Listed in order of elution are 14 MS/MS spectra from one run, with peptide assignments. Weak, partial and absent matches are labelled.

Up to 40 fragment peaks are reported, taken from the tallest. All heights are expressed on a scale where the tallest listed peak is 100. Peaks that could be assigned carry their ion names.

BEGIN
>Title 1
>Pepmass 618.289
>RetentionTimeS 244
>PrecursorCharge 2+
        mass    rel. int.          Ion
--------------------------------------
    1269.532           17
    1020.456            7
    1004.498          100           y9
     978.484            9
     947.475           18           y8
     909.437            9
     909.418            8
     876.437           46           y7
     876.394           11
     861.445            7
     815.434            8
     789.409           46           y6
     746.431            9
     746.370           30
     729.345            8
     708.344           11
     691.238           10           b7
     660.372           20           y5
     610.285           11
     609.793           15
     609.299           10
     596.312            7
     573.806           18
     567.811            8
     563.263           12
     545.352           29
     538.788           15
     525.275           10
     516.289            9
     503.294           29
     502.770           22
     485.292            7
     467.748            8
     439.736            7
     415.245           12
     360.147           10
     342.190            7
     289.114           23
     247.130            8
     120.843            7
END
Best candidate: C[Carbamidomethyl]AGASEDIREK
Est. probability: 0.99

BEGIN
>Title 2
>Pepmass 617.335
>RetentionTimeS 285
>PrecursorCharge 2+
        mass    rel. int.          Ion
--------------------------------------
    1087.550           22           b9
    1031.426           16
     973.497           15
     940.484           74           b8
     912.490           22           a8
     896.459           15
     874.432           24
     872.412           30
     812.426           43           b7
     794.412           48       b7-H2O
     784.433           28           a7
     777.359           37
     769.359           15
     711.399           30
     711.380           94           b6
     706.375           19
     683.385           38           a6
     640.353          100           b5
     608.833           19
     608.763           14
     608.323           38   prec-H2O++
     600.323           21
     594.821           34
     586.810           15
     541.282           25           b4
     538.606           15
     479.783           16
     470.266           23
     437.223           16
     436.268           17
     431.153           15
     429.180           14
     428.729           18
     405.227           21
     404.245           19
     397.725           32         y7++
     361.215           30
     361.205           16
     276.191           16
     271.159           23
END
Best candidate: RPE[Carbamidomethyl]TVATQFK
Est. probability: 0.30
Close rivals: [Carbamidomethyl]-RPETVATQFK (confidence 0.10)
The fragments leave the site open.

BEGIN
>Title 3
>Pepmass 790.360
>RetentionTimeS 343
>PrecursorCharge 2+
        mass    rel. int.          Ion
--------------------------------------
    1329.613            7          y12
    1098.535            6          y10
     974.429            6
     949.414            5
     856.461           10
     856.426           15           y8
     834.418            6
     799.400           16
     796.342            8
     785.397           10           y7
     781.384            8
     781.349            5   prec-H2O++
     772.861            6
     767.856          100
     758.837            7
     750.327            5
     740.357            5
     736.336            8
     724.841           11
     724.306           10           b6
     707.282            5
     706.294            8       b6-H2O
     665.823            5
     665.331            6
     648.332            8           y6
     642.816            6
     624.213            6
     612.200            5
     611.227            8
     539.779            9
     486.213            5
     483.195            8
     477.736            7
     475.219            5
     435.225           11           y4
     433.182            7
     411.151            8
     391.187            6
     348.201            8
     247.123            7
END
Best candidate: SYC[Carbamidomethyl]AEIAHNVSSKN
Est. probability: 0.85

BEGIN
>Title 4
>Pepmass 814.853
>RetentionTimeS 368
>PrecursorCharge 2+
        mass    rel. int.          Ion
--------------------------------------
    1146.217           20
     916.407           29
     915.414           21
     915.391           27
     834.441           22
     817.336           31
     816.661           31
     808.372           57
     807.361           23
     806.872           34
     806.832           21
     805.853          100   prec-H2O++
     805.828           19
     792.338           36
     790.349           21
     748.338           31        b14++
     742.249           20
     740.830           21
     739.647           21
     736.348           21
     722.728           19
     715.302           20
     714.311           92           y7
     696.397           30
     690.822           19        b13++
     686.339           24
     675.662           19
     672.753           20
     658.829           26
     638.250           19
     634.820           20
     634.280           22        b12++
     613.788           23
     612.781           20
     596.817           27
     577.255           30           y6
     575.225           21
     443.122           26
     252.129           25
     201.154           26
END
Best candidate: [Carbamidomethyl]-HGSYENAVHSGALDD
Est. probability: 0.20
Close rivals: H[Carbamidomethyl]GSYENAVHSGALDD (confidence 0.05)
The fragments leave the site open.

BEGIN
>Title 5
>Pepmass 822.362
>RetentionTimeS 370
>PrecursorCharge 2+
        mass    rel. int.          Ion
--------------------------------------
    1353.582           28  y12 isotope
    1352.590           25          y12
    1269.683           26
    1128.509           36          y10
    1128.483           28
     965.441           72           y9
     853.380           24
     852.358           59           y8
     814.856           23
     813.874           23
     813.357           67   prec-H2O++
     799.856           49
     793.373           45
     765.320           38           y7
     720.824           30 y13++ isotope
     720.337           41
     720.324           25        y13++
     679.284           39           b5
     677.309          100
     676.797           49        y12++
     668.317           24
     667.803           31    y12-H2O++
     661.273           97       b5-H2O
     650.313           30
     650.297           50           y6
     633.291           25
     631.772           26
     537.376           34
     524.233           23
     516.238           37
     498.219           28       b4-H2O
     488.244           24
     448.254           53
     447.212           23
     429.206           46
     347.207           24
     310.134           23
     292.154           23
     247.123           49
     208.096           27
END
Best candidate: [Carbamidomethyl]-FSHSYLSDSDTEAK
Est. probability: 0.80

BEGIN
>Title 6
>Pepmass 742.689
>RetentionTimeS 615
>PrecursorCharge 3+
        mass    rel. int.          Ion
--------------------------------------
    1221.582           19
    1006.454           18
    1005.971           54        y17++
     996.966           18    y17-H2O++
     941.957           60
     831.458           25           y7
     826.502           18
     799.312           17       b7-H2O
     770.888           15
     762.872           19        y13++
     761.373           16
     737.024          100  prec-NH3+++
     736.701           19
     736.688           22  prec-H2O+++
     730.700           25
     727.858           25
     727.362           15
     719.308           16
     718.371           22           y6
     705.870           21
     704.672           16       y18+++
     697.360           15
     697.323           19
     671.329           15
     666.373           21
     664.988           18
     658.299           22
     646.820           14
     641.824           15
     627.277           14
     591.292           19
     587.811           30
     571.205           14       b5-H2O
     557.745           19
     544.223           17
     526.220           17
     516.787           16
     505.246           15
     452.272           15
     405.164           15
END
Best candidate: [Carbamidomethyl]-GTEDELDKYSEALKDAQEK
Est. probability: 0.25

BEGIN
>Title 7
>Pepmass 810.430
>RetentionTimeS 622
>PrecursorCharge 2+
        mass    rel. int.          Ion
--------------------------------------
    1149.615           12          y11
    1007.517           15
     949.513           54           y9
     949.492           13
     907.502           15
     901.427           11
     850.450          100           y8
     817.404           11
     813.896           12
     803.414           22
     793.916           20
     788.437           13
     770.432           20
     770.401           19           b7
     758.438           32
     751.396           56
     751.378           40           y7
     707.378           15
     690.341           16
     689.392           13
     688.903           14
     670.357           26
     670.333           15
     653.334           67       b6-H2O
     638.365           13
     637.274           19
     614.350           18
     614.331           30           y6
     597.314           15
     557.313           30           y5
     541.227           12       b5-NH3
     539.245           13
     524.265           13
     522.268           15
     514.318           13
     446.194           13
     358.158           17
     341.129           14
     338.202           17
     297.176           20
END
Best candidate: [Carbamidomethyl]-GENLSLVVHGPGDIR
Est. probability: 0.15
Close rivals: GE[Carbamidomethyl]NLSLVVHGPGDIR (confidence 0.10)
The fragments leave the site open.

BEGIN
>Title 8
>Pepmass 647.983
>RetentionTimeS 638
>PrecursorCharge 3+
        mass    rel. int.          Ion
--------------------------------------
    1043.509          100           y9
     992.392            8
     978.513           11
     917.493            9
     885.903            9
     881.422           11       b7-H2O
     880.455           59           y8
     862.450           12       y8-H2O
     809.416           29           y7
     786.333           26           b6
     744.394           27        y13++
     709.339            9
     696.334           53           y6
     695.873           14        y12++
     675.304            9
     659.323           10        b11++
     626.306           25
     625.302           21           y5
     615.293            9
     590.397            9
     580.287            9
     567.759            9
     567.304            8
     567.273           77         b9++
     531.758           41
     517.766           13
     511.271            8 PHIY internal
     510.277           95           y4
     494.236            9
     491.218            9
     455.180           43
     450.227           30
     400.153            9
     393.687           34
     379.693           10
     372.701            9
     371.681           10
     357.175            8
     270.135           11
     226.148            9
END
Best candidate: [Carbamidomethyl]-HEMPPHIYAIADTAYR
Est. probability: 0.45
Close rivals: H[Carbamidomethyl]EMPPHIYAIADTAYR (confidence 0.15); HEM[Carbamidomethyl]PPHIYAIADTAYR (confidence 0.05); HE[Carbamidomethyl]MPPHIYAIADTAYR (confidence 0.05)
The fragments leave the site open.

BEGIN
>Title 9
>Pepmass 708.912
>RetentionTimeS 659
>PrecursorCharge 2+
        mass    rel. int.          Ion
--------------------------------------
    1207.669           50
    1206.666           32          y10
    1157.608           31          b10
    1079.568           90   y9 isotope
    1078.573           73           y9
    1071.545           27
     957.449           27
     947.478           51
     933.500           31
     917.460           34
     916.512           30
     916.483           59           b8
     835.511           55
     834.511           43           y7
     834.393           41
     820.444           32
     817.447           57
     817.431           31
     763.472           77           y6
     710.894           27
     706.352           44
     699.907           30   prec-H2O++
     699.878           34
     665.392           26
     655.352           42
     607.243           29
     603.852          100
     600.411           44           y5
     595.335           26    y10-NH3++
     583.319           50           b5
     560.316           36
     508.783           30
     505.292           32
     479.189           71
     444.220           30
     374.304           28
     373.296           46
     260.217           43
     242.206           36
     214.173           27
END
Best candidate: PLKDEAYVQILK
Est. probability: 0.99

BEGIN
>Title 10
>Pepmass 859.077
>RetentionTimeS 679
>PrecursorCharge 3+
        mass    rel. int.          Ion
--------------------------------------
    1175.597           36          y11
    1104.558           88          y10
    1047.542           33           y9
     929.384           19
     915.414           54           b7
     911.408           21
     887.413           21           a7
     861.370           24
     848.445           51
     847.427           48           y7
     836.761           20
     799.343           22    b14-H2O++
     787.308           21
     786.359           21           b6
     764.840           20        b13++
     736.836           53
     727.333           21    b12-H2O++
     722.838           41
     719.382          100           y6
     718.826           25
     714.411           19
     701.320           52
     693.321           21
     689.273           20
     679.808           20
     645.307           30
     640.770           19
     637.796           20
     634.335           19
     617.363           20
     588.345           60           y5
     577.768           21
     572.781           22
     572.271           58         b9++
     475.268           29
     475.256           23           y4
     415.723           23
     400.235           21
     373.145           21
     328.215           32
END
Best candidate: [Carbamidomethyl]-VKDQEEELDEQAGSIQMLEQAK
Est. probability: 0.25

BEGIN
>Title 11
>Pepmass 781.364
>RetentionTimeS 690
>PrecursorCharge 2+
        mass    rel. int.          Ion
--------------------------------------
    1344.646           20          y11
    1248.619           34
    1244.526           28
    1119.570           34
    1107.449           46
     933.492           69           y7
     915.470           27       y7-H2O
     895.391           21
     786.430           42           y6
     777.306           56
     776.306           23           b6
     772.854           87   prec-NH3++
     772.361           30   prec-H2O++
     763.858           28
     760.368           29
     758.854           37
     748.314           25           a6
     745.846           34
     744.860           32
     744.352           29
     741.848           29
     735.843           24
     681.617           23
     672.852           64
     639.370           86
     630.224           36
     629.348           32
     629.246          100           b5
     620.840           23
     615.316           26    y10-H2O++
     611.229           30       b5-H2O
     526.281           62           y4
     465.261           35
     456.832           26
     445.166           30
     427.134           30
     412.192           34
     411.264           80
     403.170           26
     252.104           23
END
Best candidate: [Carbamidomethyl]-C[Carbamidomethyl]PENAFFLDHVR
Est. probability: 0.35

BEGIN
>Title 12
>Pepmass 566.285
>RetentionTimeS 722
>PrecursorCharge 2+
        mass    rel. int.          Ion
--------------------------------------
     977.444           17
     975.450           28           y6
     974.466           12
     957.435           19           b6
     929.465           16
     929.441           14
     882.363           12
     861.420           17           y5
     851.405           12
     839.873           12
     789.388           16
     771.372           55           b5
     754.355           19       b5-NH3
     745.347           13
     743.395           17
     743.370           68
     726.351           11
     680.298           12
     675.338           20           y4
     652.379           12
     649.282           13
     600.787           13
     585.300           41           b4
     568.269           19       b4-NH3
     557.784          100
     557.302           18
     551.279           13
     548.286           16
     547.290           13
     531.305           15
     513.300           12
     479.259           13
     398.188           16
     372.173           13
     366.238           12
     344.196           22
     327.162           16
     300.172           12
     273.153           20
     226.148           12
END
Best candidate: RNWQWWR
Est. probability: 0.99

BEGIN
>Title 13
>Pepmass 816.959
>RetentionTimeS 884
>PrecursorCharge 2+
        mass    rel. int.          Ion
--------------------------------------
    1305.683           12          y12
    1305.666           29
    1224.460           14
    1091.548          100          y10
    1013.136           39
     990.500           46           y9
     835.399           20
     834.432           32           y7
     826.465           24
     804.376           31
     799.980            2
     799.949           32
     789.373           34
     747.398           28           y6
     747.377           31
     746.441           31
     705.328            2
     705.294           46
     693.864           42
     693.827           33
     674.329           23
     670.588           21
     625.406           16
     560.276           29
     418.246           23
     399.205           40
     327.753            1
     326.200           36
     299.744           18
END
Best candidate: TILTLTGVSSLED[Carbamidomethyl]VK
Est. probability: 0.20
Close rivals: TILTLTGVSSLE[Carbamidomethyl]DVK (confidence 0.15)
The fragments leave the site open.

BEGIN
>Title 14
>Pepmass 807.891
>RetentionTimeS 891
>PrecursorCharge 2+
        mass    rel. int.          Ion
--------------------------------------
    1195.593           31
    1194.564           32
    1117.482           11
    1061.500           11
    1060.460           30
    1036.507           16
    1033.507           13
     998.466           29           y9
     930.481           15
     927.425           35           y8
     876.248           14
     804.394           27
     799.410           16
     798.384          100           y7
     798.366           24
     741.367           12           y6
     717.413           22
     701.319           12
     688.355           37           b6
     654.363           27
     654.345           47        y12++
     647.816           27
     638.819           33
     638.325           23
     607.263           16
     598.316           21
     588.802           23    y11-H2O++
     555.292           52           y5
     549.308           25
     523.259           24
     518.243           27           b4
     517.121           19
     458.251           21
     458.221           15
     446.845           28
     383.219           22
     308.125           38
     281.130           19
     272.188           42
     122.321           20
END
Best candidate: C[Carbamidomethyl]FLPVAEGWPGEPR
Est. probability: 0.98

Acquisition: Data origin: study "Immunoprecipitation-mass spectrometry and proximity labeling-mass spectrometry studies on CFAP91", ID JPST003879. This one is from Mus musculus. Recorded for this sample: method: nanoLC-MS/MS, timsTOF Pro. Peptides were generated by digestion with trypsin.